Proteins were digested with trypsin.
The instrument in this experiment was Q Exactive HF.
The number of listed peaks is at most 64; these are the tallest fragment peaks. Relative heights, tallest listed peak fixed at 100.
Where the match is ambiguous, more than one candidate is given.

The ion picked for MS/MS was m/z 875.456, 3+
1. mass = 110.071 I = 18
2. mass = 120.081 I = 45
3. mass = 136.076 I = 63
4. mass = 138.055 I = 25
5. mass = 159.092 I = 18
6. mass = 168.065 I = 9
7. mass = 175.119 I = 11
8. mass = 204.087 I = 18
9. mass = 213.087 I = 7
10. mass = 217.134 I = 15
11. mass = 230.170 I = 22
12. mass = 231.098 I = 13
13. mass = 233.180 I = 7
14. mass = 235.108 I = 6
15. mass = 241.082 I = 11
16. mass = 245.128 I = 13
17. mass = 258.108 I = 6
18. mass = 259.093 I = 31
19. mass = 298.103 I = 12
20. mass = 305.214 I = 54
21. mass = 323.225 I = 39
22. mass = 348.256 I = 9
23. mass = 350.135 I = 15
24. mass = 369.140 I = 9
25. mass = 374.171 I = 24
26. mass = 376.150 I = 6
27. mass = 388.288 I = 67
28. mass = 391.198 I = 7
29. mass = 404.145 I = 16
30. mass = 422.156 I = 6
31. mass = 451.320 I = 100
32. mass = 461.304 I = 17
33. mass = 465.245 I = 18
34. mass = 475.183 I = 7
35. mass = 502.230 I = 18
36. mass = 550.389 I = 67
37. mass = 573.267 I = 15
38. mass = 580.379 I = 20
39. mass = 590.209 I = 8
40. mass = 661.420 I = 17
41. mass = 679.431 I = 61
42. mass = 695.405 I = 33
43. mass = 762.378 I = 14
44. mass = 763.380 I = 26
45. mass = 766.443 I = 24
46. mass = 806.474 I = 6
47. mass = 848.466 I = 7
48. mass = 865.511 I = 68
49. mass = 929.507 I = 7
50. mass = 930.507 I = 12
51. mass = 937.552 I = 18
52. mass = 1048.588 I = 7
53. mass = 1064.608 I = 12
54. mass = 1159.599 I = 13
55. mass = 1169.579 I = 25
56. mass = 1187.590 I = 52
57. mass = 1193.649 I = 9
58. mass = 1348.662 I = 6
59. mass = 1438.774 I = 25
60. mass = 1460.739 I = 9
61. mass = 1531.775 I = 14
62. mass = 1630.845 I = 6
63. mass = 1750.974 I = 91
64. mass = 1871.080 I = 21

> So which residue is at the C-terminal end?
Lysine, K.

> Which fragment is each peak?
120.081 F immonium
136.076 Y immonium
159.092 W immonium
217.134 internal PF-CO
231.098 a(2)
235.108 internal YA
241.082 b(2)-H2O
245.128 internal PF
258.108 internal EQ
259.093 b(2)
305.214 cleaved tag
350.135 internal YAD
374.171 internal PFE
404.145 b(3)-H2O
422.156 b(3)
451.320 y(1)
475.183 b(4)-H2O
502.230 internal PFEQ
550.389 y(2)
573.267 internal PFEQA
580.379 internal FK[+304.2071]
590.209 b(5)-H2O
661.420 y(3)-H2O
679.431 y(3)
695.405 internal DFK[+304.2071]
766.443 internal ADFK[+304.2071]
806.474 internal K[+304.2071]PFE
865.511 y(4)
1064.608 y(6)
1159.599 a(7)
1169.579 b(7)-H2O
1187.590 b(7)
1193.649 y(7)

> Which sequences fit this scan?
EEYADFK[+304.2071]PFEQAWEVK[+304.2071]
Reliability: 0.99